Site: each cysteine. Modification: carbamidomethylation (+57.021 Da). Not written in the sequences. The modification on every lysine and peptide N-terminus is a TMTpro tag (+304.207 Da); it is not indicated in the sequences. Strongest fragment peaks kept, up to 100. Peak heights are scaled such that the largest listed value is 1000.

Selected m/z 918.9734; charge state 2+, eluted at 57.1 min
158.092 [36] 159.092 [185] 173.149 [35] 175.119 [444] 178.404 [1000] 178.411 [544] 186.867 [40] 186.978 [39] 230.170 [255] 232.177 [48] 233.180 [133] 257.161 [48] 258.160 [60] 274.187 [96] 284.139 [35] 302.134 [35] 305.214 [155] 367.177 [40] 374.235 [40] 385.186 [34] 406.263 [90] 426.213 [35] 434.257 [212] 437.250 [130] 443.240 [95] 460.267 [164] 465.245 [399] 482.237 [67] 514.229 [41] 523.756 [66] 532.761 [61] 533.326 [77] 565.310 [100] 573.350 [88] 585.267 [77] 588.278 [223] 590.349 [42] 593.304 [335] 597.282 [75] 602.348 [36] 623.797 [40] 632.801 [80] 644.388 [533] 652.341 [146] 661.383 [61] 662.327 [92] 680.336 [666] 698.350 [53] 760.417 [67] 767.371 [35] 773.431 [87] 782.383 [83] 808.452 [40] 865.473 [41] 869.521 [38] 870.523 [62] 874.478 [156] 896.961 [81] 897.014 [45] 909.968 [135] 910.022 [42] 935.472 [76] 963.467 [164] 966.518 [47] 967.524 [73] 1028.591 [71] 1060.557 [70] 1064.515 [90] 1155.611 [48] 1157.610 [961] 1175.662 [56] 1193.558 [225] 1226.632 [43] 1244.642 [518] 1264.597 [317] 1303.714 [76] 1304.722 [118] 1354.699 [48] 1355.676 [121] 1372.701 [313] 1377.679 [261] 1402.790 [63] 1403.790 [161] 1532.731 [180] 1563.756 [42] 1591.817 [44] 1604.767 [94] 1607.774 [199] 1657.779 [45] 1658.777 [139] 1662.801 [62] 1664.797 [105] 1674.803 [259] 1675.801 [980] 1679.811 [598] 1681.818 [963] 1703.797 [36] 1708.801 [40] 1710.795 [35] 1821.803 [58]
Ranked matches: {"CQSPWTEALWVR": 0.99}
Mods: only the fixed ones
Formula: C77[13C]7H126N20[15N]2O22S
Calculated monoisotopic mass: 1835.9313 Da
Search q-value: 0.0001
Precursor neutral mass: 1835.932 Da
Ions assigned:
- y1-NH3, 158.092
- Imm-W, 159.092
- y1, 175.119
- y2-NH3, 257.161
- y2, 274.187
- PW internal, 284.139
- TEA internal, 302.134
- whole tag, 305.214
- PWT-H2O internal, 367.177
- PWT internal, 385.186
- a1, 437.250
- y3-NH3, 443.240
- y3, 460.267
- b1, 465.245
- PWTE internal, 514.229
- a2, 565.310
- y4, 573.350
- PWTEA internal, 585.267
- b2, 593.304
- y5, 644.388
- a3, 652.341
- b3-H2O, 662.327
- b3, 680.336
- PWTEAL internal, 698.350
- y6, 773.431
- y7, 874.478
- parent-H2O^2, 909.968
- a5, 935.472
- b5, 963.467
- y8, 1060.557
- b6, 1064.515
- y9, 1157.610
- b7, 1193.558
- y10-H2O, 1226.632
- y10, 1244.642
- b8, 1264.597
- y11-H2O, 1354.699
- y11-NH3, 1355.676
- y11, 1372.701
- b9, 1377.679
- b10, 1563.756
Another precursor seems to contribute: EVGAFGTPVINLGTR (2+, m/z 918.02): b2 533.326, b3 590.349, b4 661.383, b5 808.452, b6 865.473, y8 869.521, b7 966.518

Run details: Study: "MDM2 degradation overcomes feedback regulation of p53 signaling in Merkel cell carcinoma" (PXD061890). Taxonomy: Homo sapiens. Protease: trypsin. Spectra were acquired by HCD fragmentation; the instrument was Orbitrap Fusion Lumos.